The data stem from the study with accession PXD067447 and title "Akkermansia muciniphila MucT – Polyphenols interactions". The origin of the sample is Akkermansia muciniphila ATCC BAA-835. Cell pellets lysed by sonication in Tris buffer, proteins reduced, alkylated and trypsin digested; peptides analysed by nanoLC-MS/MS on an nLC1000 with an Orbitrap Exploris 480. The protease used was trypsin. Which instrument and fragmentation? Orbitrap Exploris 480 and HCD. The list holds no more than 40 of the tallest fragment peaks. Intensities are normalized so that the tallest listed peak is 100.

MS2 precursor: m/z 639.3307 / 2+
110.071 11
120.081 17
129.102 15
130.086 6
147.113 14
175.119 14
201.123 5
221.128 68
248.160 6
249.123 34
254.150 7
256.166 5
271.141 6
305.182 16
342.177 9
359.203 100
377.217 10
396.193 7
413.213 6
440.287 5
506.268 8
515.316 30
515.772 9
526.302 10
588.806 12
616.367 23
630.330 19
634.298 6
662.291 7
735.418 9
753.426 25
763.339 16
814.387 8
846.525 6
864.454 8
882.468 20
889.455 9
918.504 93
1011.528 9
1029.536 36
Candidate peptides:
* TFFEHTPIGTK, possible, 50%
* TFFEHTPLGTK, possible, 50%
Mass alone cannot separate the I and L versions.
Observed mass: 1276.647 Da
Assigned peaks (best match): 110.071 is imm. H, 120.081 is imm. F, 129.102 is y1-H2O, 130.086 is y1-NH3, 147.113 is y1, 221.128 is a2, 248.160 is y2, 249.123 is b2, 305.182 is y3, 377.217 is y7^2, 396.193 is b3, 506.268 is y9-H2O^2, 515.316 is y5, 588.806 is y10^2, 616.367 is y6, 630.330 is parent-H2O^2, 634.298 is a5, 662.291 is b5, 735.418 is y7-H2O, 753.426 is y7, 763.339 is b6, 864.454 is y8-H2O, 882.468 is y8, 1011.528 is y9-H2O, 1029.536 is y9